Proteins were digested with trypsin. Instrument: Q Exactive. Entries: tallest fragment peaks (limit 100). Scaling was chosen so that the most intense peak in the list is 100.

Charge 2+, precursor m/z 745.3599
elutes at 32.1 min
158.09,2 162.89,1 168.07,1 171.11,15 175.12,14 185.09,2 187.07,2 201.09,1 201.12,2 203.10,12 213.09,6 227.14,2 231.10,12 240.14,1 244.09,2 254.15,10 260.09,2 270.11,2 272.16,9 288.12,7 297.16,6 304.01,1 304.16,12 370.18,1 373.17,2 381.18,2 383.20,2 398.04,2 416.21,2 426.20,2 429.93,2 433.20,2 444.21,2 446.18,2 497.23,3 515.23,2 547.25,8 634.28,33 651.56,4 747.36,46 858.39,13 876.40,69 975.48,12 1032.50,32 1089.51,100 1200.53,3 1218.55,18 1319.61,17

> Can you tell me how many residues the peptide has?
Length: 14 residues.

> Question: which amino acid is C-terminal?
R (arginine).

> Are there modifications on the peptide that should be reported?
No modification to report.

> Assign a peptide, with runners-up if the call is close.
  AVTEGGVELSNEER | 99%

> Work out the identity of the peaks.
y1 = 175.12 | y2 = 304.16 | y3 = 433.20 | y4 = 547.25 | y5 = 634.28 | y6 = 747.36 | y7 = 876.40 | y8 = 975.48 | y9 = 1032.50 | y10 = 1089.51 | y11 = 1218.55 | y12 = 1319.61 | b2 = 171.11 | b3 = 272.16 | y1-NH3 = 158.09 | y7-H2O = 858.39 | b3-H2O = 254.15 | b4-H2O = 383.20 | b6-H2O = 497.23 | internal-EG = 187.07 | internal-VT = 201.12 | internal-TE-CO = 203.10 | internal-TE-H2O = 213.09 | internal-TE = 231.10 | internal-NE = 244.09 | internal-TEG-H2O = 270.11 | internal-TEG = 288.12 | internal-ELSN = 444.21

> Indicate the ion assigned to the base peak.
m/z 1089.51 corresponds to y10, i.e. the last 10 residues (GGVELSNEER), charge 1+.

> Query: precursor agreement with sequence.
Expected m/z 745.3601; deviation -0.2 ppm.

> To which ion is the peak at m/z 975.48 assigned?
m/z 975.48 is labelled y8, which refers to the last 8 residues (VELSNEER), charge 1+.

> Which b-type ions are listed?
b2 and b3.